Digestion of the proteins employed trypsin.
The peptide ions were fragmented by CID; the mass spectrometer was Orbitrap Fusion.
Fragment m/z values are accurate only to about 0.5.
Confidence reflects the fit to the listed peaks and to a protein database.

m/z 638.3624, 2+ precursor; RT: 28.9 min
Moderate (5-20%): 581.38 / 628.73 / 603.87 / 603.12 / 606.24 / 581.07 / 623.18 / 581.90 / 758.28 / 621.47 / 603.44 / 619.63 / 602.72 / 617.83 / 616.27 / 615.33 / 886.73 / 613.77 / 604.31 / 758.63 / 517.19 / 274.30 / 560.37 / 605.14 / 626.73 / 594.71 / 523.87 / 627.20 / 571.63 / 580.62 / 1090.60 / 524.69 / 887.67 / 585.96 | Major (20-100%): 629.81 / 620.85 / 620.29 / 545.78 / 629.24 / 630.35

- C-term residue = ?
  Arginine, written R.

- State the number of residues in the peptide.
  11 residues long.

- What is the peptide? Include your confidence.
  NAGFKDVQLKR (0.99)

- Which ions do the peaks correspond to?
  545.78 is y9++ | 581.38 is y10++ | 615.33 is b6-H2O+ | 616.27 is b6-NH3+ | 629.81 is parent-H2O++ | 758.28 is y6+ | 886.73 is y7+ | 887.67 is y7+ 13C | 1090.60 is y9+

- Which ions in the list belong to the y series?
  y6, y7, y9 and y10.

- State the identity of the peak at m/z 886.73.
  Assignment for m/z 886.73: y7+, i.e. the last 7 residues (KDVQLKR), charge 1+.